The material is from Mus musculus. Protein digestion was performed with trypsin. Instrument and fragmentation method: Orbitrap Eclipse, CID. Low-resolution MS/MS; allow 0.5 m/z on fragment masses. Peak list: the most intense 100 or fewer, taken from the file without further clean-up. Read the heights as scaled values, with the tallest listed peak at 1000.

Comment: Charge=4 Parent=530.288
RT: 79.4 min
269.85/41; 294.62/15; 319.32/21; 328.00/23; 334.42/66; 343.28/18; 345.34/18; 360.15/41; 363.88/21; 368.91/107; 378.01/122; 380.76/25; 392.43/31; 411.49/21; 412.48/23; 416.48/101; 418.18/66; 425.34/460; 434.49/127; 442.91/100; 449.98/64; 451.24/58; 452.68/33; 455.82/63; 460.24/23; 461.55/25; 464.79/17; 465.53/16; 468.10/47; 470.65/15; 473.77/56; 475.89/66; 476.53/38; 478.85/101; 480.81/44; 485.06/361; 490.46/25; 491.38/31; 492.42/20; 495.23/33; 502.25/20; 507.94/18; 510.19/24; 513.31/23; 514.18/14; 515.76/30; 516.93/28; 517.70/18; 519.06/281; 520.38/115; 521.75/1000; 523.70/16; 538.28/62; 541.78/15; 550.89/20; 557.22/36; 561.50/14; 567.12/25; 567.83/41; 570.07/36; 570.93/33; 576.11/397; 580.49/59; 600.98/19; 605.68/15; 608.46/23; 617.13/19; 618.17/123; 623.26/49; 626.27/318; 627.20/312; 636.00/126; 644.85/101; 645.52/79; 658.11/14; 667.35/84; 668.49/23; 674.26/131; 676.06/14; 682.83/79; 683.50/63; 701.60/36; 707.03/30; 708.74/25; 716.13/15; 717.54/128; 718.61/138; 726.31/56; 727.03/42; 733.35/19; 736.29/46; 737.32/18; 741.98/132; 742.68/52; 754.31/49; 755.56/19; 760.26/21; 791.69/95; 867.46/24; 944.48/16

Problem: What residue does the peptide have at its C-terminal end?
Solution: K = lysine.

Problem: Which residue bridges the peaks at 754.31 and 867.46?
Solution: Measured gap 113.15 versus residue mass 113.08: a match to leucine or isoleucine (L/I).

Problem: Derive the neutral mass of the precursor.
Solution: Evaluating 4 × (m/z − 1.00728) gives 2117.123 Da.

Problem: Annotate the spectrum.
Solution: 434.49 (b5^2+ or y1-NH3); 451.24 (y1); 485.06 (b6^2+); 519.06 (y6^2+); 520.38 (b2); 576.11 (y7^2+); 626.27 (y8^2+); 636.00 (b9^2+); 667.35 (b3); 717.54 (b10^2+ or y10-H2O^2+); 754.31 (b4); 867.46 (b5)

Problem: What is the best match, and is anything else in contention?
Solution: (tmtpro)-SQFSLTNGMYPHK(tmtpro)
Probability: 0.99
Close rivals: -

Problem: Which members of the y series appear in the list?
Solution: y1, y6, y7 and y8.

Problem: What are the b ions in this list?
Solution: b2, b3, b4, b5, b6 and b9.